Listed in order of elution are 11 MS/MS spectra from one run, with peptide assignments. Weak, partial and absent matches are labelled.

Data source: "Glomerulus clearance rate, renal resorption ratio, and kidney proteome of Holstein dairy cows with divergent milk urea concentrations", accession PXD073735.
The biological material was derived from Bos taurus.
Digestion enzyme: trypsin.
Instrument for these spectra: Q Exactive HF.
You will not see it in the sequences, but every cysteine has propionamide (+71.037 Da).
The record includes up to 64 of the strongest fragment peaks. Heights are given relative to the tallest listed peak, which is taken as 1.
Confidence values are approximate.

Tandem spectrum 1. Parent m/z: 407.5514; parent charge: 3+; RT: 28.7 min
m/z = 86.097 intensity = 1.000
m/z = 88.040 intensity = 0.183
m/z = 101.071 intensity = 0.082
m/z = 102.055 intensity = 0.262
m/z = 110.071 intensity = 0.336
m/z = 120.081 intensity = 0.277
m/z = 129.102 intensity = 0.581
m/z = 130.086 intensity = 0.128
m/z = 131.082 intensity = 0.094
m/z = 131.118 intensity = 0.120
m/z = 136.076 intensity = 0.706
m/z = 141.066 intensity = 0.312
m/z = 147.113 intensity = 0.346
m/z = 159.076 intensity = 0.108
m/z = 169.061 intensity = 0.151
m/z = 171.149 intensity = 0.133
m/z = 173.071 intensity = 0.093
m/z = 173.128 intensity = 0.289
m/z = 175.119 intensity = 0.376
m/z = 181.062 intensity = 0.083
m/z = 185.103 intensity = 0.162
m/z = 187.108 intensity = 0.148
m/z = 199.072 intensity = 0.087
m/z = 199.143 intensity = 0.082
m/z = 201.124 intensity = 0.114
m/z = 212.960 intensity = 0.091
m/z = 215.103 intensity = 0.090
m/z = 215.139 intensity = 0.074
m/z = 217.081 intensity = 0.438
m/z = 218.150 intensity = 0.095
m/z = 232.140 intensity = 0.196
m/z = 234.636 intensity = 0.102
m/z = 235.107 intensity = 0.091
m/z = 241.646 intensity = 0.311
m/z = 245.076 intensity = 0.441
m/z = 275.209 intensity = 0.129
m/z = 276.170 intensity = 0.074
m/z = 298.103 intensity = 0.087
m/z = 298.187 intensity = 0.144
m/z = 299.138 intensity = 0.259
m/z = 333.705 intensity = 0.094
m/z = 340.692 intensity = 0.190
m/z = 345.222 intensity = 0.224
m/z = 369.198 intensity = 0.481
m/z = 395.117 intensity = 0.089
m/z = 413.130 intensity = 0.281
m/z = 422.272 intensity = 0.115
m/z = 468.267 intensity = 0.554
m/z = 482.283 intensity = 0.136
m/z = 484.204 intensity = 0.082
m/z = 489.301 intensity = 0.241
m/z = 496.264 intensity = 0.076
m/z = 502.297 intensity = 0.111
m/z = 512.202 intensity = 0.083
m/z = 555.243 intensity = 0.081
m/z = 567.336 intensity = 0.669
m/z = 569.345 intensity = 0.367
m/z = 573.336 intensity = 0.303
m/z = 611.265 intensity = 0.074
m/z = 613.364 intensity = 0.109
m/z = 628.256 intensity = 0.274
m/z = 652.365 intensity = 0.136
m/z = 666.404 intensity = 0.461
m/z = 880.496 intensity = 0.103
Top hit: ASAE(-h2o)DVVVVHGR, medium, 75%; alternatively ASAED(-h2o)VVVVHGR, very low, 10%; alternatively something else, very low, 15%
Fragment annotation for the first candidate:
- 88.040: Imm-D
- 110.071: Imm-H
- 131.082: a2
- 141.066: b2-H2O
- 159.076: b2
- 175.119: y1
- 185.103: y3 2+
- 232.140: y2
- 234.636: y4 2+
- 298.103: internal-AE(-h2o)D
- 333.705: y6 2+
- 369.198: y3
- 468.267: y4
- 496.264: y9 2+
- 555.243: b6
- 567.336: y5
- 666.404: y6
- 880.496: y8

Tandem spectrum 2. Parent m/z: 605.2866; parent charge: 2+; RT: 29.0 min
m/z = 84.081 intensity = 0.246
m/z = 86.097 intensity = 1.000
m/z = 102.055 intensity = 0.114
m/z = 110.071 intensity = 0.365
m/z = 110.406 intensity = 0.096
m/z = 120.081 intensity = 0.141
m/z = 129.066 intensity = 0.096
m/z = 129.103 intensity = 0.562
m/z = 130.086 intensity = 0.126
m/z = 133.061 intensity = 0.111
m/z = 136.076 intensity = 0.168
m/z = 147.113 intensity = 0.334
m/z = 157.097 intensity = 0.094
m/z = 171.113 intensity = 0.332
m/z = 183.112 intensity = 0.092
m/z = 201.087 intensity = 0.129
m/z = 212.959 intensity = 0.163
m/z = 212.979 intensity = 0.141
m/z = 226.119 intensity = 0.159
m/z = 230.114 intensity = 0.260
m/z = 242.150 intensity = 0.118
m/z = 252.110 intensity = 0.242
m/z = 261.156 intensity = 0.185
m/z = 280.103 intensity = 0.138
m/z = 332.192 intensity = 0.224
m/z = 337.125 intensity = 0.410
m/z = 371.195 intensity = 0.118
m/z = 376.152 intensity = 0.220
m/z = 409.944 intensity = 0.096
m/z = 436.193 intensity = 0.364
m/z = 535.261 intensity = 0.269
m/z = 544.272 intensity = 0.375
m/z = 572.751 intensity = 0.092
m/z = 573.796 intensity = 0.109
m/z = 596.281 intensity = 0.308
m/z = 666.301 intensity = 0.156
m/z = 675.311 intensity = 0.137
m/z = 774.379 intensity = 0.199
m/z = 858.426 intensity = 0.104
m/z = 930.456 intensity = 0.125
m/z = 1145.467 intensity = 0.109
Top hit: (fo)-NHGVVMPDANK, fairly high, 90%
Mods: formylation on the N-terminus; Explained intensity: 54%
Fragment annotation:
- 84.081: Imm-K-NH3
- 110.071: Imm-H
- 129.103: y1-H2O
- 130.086: y1-NH3
- 147.113: y1
- 157.097: internal-GV
- 252.110: a2
- 261.156: y2
- 280.103: b2
- 332.192: y3
- 337.125: b3
- 436.193: b4
- 535.261: b5
- 544.272: y5
- 596.281: p-H2O 2+
- 666.301: b6
- 675.311: y6
- 774.379: y7

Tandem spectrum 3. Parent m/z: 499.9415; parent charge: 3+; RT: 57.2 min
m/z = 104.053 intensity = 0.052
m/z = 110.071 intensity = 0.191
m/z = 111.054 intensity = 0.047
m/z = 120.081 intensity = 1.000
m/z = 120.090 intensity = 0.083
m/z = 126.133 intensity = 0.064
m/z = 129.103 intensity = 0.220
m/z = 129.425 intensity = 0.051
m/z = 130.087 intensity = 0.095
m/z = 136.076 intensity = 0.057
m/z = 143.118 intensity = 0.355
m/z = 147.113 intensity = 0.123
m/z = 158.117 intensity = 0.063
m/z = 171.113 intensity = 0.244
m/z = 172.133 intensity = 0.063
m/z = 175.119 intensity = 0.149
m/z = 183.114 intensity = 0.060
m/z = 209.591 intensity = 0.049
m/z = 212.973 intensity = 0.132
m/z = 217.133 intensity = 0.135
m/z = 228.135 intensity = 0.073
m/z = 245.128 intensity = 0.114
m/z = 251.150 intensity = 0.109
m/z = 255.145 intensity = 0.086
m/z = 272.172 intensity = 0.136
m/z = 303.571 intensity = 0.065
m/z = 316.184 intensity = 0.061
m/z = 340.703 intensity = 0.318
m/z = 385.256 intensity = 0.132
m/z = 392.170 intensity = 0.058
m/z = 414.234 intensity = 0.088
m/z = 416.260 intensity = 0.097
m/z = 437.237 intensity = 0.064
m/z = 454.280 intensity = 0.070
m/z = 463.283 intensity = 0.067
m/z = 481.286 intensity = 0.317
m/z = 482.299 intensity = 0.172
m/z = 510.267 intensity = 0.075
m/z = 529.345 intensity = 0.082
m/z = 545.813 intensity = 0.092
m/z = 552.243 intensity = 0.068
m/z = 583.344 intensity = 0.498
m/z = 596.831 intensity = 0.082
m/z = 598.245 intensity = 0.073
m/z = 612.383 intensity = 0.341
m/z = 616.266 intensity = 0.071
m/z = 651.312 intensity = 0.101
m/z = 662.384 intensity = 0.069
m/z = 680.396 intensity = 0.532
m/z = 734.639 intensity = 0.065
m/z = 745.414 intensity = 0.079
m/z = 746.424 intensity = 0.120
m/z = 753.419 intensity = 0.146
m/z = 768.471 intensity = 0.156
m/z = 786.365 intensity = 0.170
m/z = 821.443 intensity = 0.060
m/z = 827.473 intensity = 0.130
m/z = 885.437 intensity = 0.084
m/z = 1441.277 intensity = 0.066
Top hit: IHM(ox)MSLGVLNLPR isolated at M+1, low, 55%; alternatively IHMM(ox)SLGVLNLPR isolated at M+1, low, 40%
Fragment annotation for the first candidate:
- 104.053: Imm-M
- 110.071: Imm-H
- 175.119: y1
- 251.150: b2
- 255.145: y2-NH3
- 272.172: y2
- 385.256: y3
- 481.286: y4-H2O
- 598.245: b5-H2O
- 612.383: y5
- 768.471: y7
- 786.365: b7
- 885.437: b8

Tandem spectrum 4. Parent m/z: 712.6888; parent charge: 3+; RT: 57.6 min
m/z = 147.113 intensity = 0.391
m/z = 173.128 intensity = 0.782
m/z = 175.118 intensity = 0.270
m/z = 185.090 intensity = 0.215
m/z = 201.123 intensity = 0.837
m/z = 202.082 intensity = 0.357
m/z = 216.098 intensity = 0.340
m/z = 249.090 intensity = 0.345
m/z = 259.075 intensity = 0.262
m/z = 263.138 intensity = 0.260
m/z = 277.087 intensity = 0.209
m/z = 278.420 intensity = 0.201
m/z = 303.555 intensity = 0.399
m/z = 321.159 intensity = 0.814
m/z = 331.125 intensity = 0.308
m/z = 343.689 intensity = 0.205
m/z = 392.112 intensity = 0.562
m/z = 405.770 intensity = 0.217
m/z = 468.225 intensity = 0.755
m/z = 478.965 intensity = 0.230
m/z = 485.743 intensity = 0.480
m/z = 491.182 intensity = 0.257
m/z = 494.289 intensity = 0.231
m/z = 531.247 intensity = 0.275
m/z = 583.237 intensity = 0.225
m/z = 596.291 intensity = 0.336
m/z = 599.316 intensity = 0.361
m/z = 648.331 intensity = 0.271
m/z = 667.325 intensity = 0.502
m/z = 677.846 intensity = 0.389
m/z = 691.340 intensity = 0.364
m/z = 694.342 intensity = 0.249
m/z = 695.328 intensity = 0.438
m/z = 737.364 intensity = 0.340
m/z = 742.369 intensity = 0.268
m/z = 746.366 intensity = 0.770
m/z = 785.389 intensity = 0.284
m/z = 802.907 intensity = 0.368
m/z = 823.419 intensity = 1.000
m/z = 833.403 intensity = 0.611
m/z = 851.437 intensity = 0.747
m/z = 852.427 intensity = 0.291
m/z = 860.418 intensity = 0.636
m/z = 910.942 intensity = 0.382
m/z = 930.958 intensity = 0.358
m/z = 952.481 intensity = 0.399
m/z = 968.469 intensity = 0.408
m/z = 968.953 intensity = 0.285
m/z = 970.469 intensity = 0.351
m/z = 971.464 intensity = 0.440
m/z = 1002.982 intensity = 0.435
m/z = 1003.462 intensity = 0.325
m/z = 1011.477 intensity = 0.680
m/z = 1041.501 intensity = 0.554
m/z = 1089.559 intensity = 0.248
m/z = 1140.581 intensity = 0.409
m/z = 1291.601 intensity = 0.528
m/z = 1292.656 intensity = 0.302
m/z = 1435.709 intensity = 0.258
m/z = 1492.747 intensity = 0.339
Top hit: ISNTDISISDHTALAQFCK isolated at M+1, high, 99%
Mods: only the fixed ones; Explained intensity: 47%
Fragment annotation:
- 147.113: y1
- 173.128: a2
- 201.123: b2
- 202.082: internal-SN
- 216.098: internal-NT
- 321.159: y2
- 331.125: internal-NTD
- 468.225: y3
- 531.247: b5
- 596.291: y4
- 667.325: y5
- 694.342: y12-NH3 2+
- 737.364: y13-H2O 2+
- 746.366: y13 2+
- 802.907: y14 2+
- 851.437: y7
- 860.418: y15 2+
- 910.942: y16 2+
- 952.481: y8
- 1002.982: y18-NH3 2+
- 1011.477: y18 2+
- 1089.559: y9
- 1291.601: y11

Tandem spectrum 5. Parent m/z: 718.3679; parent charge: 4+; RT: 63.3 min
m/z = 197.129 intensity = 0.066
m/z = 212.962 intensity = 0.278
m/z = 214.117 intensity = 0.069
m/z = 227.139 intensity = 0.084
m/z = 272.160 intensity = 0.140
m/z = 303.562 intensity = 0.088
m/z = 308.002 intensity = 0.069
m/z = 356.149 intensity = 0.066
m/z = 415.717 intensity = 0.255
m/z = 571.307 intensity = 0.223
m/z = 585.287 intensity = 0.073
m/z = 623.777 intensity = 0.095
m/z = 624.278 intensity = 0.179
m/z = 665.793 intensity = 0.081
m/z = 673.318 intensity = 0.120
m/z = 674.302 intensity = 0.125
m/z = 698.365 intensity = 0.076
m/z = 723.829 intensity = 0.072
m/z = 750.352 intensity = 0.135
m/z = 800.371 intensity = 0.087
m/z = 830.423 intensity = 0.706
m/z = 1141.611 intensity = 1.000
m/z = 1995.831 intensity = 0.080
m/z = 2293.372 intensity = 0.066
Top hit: VATPVDWKN(deam)GDSVM(ox)VLPTIPEEEAKK, low, 55%; alternatively something else, low, 45%
Fragment annotation:
- 197.129: internal-PV
- 272.160: b3
- 415.717: y7 2+
- 571.307: y10 2+
- 750.352: b14-H2O 2+
- 800.371: b15-NH3 2+
- 830.423: y7
- 1141.611: y10

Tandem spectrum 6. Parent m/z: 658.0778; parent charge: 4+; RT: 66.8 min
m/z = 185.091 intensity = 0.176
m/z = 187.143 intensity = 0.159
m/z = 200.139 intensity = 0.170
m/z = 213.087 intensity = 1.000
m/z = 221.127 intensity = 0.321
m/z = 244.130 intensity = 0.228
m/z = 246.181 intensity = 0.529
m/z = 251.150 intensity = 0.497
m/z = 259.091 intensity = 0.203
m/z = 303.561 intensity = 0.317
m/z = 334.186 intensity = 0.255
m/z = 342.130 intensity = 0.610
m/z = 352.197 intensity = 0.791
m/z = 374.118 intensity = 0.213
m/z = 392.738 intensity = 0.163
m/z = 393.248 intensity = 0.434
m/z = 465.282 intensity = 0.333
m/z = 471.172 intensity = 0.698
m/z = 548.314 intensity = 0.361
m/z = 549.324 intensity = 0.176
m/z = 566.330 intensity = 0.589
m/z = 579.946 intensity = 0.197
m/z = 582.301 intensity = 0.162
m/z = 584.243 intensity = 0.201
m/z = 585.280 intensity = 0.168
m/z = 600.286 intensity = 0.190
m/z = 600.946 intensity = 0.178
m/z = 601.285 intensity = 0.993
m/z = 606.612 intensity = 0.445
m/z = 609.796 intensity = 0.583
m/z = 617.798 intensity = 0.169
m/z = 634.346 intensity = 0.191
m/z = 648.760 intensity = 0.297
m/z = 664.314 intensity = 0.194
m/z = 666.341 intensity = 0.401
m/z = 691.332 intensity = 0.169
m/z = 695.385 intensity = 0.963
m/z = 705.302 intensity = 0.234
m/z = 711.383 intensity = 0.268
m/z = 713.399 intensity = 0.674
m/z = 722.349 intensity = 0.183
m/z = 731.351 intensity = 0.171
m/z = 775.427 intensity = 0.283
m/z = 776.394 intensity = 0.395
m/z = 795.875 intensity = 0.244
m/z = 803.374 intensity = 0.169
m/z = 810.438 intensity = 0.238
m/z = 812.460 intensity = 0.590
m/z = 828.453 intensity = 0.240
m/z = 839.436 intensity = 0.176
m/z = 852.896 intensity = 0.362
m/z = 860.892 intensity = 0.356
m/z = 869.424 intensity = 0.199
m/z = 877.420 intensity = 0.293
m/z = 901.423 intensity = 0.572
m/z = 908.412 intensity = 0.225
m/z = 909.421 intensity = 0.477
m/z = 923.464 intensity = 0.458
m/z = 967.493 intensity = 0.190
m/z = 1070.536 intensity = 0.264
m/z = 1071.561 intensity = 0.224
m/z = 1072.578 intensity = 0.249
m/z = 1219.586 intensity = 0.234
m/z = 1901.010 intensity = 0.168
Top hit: TIHLTFVPDEEIGGHQGM(diox)ELFVK, low, 40%; alternatively something else, low, 60%
Fragment annotation:
- 187.143: a2
- 246.181: y2
- 334.186: b3-H2O
- 342.130: internal-PDE
- 352.197: b3
- 374.118: internal-DEE
- 393.248: y3
- 465.282: b4
- 471.172: internal-PDEE
- 548.314: b5-H2O
- 566.330: b5
- 606.612: y16 3+
- 617.798: y11 2+
- 695.385: b6-H2O
- 713.399: b6
- 722.349: y19 3+
- 803.374: y14 2+
- 812.460: b7
- 860.892: y15 2+
- 909.421: y16 2+

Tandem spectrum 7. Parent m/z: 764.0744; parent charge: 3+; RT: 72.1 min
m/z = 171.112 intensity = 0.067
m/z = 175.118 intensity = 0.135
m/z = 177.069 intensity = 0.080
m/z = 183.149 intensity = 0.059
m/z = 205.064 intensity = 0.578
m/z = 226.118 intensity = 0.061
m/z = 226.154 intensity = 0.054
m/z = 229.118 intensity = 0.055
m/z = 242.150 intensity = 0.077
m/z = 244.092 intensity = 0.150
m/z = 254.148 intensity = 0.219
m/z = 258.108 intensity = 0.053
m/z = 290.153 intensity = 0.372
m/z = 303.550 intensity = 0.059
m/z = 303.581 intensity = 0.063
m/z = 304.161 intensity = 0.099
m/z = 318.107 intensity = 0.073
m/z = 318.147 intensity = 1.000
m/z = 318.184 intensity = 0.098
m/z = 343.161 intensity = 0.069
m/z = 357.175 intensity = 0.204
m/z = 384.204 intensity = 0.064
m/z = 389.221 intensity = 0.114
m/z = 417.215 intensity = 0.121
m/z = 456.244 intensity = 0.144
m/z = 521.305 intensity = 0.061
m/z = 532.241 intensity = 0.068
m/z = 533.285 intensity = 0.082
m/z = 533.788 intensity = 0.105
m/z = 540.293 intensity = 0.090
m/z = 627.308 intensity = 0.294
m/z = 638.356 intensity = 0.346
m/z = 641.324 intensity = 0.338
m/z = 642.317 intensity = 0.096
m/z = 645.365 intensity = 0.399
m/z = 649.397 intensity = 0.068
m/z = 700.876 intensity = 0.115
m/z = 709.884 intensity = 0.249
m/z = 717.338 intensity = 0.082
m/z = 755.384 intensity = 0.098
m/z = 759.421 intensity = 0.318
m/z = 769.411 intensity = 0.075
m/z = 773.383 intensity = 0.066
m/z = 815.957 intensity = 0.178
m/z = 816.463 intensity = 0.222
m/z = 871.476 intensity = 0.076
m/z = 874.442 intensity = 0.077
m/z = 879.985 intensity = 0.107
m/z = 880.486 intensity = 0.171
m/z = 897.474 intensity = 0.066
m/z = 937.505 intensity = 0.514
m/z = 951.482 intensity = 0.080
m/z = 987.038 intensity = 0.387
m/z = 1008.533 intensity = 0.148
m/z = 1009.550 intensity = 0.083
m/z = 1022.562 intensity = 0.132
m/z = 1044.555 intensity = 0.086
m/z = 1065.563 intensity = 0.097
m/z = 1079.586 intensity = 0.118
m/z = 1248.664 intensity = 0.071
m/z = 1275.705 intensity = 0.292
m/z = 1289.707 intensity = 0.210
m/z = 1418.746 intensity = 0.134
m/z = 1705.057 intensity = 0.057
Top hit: M(ox)GLVDQLVEPLGPGVKPPE(me)ER, medium, 75%; alternatively M(ox)GLVDQLVEPLGPGVKPPEE(me)R, very low, 5%; alternatively something else, very low, 20%
Fragment annotation for the first candidate:
- 171.112: internal-GL
- 175.118: y1
- 177.069: a2
- 205.064: b2
- 226.154: internal-KP
- 229.118: internal-VE
- 242.150: internal-QL
- 244.092: internal-DQ
- 254.148: b3-CH4SO
- 290.153: a3
- 304.161: y2
- 318.147: b3
- 343.161: internal-VDQ
- 357.175: internal-DQL
- 389.221: a4
- 417.215: b4
- 456.244: internal-LVDQ
- 521.305: internal-PLGPGV
- 532.241: b5
- 540.293: y10 2+
- 641.324: y5
- 645.365: y12 2+
- 700.876: y13-H2O 2+
- 709.884: y13 2+
- 755.384: b7-H2O
- 759.421: y14 2+
- 769.411: y6
- 773.383: b7
- 815.957: y15 2+
- 816.463: y15 2+ 13C
- 871.476: y16-NH3 2+
- 879.985: y16 2+
- 880.486: y16 2+ 13C
- 937.505: y17 2+
- 987.038: y18 2+
- 1022.562: y9
- 1079.586: y10
- 1289.707: y12
- 1418.746: y13

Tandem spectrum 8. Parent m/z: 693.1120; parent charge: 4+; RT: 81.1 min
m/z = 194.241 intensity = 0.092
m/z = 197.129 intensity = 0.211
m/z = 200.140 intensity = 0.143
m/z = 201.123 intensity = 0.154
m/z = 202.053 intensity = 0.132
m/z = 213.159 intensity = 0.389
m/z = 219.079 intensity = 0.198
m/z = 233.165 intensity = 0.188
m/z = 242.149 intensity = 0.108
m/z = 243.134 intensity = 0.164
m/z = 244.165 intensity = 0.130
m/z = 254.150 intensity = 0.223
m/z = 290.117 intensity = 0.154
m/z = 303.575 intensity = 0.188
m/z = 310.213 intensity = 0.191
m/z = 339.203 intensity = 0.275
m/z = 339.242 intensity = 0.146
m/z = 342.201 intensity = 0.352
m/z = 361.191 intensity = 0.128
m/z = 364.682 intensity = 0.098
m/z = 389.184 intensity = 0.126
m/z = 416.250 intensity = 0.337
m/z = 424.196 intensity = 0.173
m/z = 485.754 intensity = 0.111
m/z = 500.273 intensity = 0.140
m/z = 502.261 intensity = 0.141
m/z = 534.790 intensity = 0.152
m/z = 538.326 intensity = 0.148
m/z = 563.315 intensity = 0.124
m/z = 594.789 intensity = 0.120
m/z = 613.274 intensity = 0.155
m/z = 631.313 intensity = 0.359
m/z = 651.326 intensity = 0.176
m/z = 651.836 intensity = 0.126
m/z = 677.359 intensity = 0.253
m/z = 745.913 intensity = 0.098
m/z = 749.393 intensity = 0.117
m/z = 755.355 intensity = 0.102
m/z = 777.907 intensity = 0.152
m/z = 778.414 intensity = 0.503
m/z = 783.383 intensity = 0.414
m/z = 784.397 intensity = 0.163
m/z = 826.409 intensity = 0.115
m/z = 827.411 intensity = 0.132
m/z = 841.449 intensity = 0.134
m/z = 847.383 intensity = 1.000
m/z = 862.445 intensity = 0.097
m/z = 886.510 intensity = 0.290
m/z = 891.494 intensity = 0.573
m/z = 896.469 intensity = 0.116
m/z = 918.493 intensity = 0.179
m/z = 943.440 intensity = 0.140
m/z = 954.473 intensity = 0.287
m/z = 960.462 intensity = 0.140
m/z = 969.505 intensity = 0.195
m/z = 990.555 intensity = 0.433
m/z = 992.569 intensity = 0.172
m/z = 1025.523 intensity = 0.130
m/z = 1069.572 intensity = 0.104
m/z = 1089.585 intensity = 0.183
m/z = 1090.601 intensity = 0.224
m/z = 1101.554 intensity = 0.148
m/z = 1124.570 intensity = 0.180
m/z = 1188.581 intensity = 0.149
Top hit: LVEMGPAGAQFLGPVIVEIPHFGSM(ox)R isolated at M+1, fairly high, 90%
Mods: oxidation on M25; Explained intensity: 41%
Fragment annotation:
- 213.159: b2
- 254.150: internal-GPV
- 310.213: internal-PVI
- 342.201: b3
- 424.196: y7 2+
- 594.789: y10 2+
- 613.274: y5
- 651.326: y11 2+
- 749.393: y13 2+
- 777.907: y14 2+
- 778.414: y14 2+ 13C
- 783.383: y7-CH4SO
- 826.409: b9
- 827.411: b9 13C
- 847.383: y7
- 896.469: y8-CH4SO
- 943.440: y8-NH3
- 954.473: b10
- 960.462: y8
- 1069.572: b21-H2O 2+
- 1101.554: b11
- 1188.581: y10

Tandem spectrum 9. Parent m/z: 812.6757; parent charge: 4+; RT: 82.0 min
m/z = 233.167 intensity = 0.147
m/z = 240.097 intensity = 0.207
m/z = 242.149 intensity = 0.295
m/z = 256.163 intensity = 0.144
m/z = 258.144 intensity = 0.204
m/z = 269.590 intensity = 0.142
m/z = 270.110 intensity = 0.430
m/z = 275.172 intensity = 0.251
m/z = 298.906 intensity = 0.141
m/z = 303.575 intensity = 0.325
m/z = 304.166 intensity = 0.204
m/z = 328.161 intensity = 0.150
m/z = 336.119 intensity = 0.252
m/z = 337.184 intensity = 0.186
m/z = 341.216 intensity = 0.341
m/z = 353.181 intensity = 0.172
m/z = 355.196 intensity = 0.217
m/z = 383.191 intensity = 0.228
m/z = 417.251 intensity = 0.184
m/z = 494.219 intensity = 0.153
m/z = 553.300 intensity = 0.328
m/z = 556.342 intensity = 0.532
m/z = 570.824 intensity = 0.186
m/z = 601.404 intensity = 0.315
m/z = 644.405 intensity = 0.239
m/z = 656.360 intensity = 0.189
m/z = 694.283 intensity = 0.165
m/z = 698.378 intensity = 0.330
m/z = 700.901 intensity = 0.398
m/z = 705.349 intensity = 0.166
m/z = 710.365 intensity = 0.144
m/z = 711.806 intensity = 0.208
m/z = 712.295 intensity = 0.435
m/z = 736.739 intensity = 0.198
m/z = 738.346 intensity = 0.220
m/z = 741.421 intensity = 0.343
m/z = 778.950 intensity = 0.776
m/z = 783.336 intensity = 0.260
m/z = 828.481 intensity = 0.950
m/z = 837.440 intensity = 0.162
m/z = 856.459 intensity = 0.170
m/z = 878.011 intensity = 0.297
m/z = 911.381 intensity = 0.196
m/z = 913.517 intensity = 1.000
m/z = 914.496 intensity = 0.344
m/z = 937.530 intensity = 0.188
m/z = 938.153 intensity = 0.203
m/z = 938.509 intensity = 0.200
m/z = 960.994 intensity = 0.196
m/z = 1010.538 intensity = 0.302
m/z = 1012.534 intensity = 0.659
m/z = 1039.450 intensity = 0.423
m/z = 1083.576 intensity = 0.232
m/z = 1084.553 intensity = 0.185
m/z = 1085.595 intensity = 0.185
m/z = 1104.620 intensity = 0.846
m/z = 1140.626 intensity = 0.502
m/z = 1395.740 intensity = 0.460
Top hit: YGDFGTAAQQPDGLAVVGVFLKVGDANPALQK isolated at M+1, high, 98%
Mods: none; Explained intensity: 64%
Fragment annotation:
- 242.149: internal-LQ
- 258.144: y2-NH3
- 270.110: internal-PDG
- 275.172: y2
- 304.166: internal-GVF
- 328.161: internal-AQQ
- 336.119: b3
- 341.216: internal-GLAV
- 383.191: internal-PDGL
- 417.251: internal-GVFL
- 553.300: internal-PDGLAV
- 556.342: y5
- 570.824: y11 2+
- 694.283: b7-H2O
- 700.901: y13 2+
- 712.295: b7
- 736.739: y22 3+
- 741.421: y7
- 778.950: y15 2+
- 783.336: b8
- 828.481: y16 2+
- 856.459: y8
- 878.011: y17 2+
- 911.381: b9
- 913.517: y18 2+
- 1012.534: y10
- 1039.450: b10
- 1104.620: y22 2+
- 1140.626: y11

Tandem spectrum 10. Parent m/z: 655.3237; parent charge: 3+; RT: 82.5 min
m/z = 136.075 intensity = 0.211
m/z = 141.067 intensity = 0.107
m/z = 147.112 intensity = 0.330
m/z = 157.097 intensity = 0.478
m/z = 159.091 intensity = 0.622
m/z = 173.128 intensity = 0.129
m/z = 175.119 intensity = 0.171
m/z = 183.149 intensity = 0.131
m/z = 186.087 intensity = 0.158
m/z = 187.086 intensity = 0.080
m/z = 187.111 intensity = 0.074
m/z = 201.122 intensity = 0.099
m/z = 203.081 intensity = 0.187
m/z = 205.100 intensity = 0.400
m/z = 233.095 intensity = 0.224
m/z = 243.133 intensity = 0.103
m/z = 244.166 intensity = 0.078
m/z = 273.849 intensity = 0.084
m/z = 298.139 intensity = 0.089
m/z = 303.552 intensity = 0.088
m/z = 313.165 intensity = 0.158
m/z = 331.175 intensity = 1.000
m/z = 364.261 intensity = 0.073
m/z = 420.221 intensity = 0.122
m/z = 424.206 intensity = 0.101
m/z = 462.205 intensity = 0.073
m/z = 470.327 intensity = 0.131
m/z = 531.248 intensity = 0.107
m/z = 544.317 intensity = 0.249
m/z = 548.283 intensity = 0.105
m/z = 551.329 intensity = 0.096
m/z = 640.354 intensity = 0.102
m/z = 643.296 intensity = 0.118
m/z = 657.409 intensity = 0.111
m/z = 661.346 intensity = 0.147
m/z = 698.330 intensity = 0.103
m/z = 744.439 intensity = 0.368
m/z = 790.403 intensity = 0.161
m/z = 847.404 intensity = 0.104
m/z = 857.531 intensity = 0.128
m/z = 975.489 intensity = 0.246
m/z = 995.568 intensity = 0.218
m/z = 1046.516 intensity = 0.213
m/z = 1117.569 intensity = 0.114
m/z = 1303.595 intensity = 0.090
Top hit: TMLDSLWAAGQELQAW(ox)K, medium, 75%; alternatively something else, very low, 25%
Fragment annotation:
- 147.112: y1
- 159.091: Imm-W
- 205.100: a2
- 233.095: b2
- 331.175: y2-H2O
- 420.221: y3
- 531.248: y4-NH3
- 548.283: y4
- 790.403: y6
- 847.404: b7
- 975.489: y8
- 1117.569: y10
- 1303.595: b12

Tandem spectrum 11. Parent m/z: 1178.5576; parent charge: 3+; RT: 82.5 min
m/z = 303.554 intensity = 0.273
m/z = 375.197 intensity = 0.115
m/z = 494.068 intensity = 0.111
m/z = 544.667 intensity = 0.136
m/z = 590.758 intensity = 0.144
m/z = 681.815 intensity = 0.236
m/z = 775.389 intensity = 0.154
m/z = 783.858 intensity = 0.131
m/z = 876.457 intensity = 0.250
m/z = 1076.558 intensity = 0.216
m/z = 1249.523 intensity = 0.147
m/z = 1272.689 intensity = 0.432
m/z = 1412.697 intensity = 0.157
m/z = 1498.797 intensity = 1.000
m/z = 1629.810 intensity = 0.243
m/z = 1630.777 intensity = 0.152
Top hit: CGDTSSSTVTLGCLVSSYMPEPVTVTWNSGALK isolated at M+1, low, 60%; alternatively something else, low, 40%
Fragment annotation:
- 775.389: y7
- 876.457: y8
- 1076.558: y10
- 1272.689: y12
- 1412.697: y26 2+
- 1498.797: y14
- 1629.810: y15